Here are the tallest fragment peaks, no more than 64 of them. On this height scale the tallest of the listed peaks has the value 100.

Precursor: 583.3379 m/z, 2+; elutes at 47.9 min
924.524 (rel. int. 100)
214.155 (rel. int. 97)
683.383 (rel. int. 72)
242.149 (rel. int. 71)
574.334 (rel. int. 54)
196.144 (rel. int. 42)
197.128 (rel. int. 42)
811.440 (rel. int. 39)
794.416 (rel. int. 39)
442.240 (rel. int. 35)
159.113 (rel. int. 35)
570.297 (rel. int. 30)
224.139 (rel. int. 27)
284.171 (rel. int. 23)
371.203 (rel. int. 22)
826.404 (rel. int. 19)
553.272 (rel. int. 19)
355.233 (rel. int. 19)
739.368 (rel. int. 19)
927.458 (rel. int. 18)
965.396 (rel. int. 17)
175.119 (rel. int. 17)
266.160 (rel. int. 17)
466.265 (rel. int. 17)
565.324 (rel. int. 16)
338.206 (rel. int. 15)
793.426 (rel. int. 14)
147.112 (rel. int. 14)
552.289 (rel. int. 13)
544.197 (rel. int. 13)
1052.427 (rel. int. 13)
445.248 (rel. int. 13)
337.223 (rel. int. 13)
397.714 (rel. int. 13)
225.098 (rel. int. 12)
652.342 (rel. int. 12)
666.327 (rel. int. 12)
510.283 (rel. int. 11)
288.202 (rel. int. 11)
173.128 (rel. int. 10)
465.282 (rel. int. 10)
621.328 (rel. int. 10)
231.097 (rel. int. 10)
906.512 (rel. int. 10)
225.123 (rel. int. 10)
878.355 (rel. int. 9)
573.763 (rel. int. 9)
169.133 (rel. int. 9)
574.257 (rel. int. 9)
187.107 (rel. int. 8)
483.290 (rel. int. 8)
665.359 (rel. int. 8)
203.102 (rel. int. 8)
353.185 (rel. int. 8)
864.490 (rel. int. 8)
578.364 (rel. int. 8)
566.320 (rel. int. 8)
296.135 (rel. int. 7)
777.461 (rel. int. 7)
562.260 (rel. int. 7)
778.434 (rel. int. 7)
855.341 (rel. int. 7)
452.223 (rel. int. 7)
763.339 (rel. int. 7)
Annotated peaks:
m/z 147.112: y1
m/z 214.155: a2
m/z 224.139: b2-H2O
m/z 225.098: int. SH
m/z 225.123: b2-NH3
m/z 242.149: b2
m/z 266.160: y2-H2O
m/z 284.171: y2
m/z 296.135: int. ASH
m/z 337.223: b3-H2O
m/z 338.206: b3-NH3
m/z 355.233: b3
m/z 371.203: y3
m/z 397.714: y7-NH3^2+
m/z 442.240: y4
m/z 465.282: b4-H2O
m/z 466.265: b4-NH3
m/z 483.290: b4
m/z 510.283: b9^2+
m/z 552.289: y5-H2O
m/z 553.272: y5-NH3
m/z 570.297: y5
m/z 574.334: precursor-H2O^2+
m/z 578.364: b5-H2O
m/z 683.383: y6
m/z 777.461: b7-H2O
m/z 793.426: y7-H2O
m/z 794.416: y7-NH3
m/z 811.440: y7
m/z 864.490: b8-H2O
m/z 906.512: y8-H2O
m/z 924.524: y8
Sequences that fit: {"QILQLQASHK": "99%"}
Modifications: none
Precursor mass error: -0.2 ppm
Backbone bonds with an ion: 8 of 9
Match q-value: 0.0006
Stretches of unproven order: Q1-I2
Further peaks fit a co-eluting peptide: SVTESSTQTSSSINYR/3 at m/z 582.94, with y1 175.119, b2 187.107, y3 452.223, y5 652.342, y6 739.368, y7 826.404

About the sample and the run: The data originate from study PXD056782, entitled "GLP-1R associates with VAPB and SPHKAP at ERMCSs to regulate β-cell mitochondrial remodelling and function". The sample was taken from Rattus norvegicus. The proteins had been digested by trypsin. Fragmentation by HCD; spectra measured on Q Exactive.